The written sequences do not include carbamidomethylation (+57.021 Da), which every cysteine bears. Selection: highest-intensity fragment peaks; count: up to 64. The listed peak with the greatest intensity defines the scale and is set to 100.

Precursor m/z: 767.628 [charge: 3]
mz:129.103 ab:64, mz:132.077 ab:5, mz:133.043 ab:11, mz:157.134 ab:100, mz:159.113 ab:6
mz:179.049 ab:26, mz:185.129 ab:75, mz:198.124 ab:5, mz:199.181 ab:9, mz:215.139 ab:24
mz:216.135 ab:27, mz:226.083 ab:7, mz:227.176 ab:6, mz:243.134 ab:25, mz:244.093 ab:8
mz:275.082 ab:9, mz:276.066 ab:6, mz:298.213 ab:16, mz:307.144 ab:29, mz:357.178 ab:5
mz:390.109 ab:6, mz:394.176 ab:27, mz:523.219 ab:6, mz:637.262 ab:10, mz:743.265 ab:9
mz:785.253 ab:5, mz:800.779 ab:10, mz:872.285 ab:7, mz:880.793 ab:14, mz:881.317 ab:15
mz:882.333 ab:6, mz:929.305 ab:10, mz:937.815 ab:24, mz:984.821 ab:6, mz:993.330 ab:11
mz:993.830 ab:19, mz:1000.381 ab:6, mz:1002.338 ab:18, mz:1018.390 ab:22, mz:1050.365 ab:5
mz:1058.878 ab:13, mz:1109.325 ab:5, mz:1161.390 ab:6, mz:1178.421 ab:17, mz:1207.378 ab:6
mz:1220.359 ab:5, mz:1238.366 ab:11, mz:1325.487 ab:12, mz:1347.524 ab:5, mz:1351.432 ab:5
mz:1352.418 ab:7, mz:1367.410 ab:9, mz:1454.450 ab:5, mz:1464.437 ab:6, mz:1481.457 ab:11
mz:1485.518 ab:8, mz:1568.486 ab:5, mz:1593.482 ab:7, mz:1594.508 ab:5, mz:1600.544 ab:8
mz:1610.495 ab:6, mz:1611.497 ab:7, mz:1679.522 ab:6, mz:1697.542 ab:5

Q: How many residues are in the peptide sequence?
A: 18 residues long.

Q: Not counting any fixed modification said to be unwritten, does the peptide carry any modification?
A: No modifications to list.

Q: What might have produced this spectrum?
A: ALLENCDCFCHDENESKC, probability 99%

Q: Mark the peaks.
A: a2 at 157.134, b2 at 185.129, y2 at 307.144, int(SK) at 216.135, y3 at 394.176, y1 at 179.049, int(LE) at 243.134, y14++ at 937.815, int(LE-CO) at 215.139, y8 at 1018.390, y15-NH3++ at 993.830, y15++ at 1002.338, y9 at 1178.421, b3 at 298.213, y13++ at 880.793, y16++ at 1058.878, y10 at 1325.487, y15-H2O++ at 993.330, C(cam) immonium at 133.043, y12++ at 800.779, y5 at 637.262, y14-NH3++ at 929.305, y11++ at 743.265, int(LL-CO) at 199.181, int(NC) at 275.082, y11 at 1485.518, int(EN) at 244.093, y12 at 1600.544, int(EN-H2O) at 226.083, y13-NH3++ at 872.285, int(LL) at 227.176, y4 at 523.219, y8-H2O at 1000.381, int(NCD) at 390.109, int(CD) at 276.066, y9-NH3 at 1161.390, y16-NH3++ at 1050.365, int(LEN) at 357.178, int(SK-H2O) at 198.124